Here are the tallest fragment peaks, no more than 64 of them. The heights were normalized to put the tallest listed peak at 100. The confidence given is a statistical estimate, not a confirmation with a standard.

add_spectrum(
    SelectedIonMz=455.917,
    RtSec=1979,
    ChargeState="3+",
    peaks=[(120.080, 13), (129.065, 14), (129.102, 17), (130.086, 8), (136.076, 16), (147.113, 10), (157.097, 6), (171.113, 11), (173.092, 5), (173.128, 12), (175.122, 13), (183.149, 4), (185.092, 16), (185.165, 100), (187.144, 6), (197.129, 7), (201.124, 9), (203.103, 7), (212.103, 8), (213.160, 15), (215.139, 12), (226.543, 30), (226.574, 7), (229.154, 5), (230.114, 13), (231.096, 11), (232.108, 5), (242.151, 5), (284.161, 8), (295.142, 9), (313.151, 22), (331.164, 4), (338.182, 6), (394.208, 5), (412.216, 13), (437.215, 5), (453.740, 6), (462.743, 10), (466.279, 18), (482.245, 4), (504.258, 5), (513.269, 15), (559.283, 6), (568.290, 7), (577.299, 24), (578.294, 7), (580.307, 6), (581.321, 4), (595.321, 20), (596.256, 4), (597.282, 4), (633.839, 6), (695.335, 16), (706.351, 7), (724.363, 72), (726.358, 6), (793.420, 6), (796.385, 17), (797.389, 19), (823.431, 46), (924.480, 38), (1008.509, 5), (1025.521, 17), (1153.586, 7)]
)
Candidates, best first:
1. VIGATTVEEYRK (very high)
Modifications: none | Calculated mass: 1364.7300 Da | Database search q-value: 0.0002 | Organism: Fervidobacterium changbaicum | Measured neutral mass: 1364.729 Da | Order not fixed by the main ion series: G3-A4, Y10-R11
Ion assignments:
185.165	a2
724.363	y5
823.431	y6
924.480	y7
577.299	y10++
595.321	y4
466.279	y3
129.102	y1-H2O
1025.521	y8
185.092	internal-TT-H2O
136.076	imm(Y)
513.269	y8++
213.160	b2
129.065	internal-GA
230.114	internal-GAT
412.216	y6++
173.128	internal-TV-CO
171.113	internal-IG
147.113	y1
462.743	y7++
201.124	internal-TV
130.086	y1-NH3
212.103	internal-GAT-H2O
568.290	y10-H2O++
203.103	internal-TT
1153.586	y10
578.294	y4-NH3
706.351	y5-H2O
633.839	y11++
453.740	y7-H2O++
242.151	internal-IGA
504.258	y8-H2O++
1008.509	y8-NH3
173.092	internal-AT
331.164	internal-GATT

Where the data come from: Origin (species): Fervidobacterium changbaicum. The sample: strain: CBS-1; genome: CP026721. Protease used: trypsin. The experiment used Orbitrap Exploris 480 as its mass spectrometer.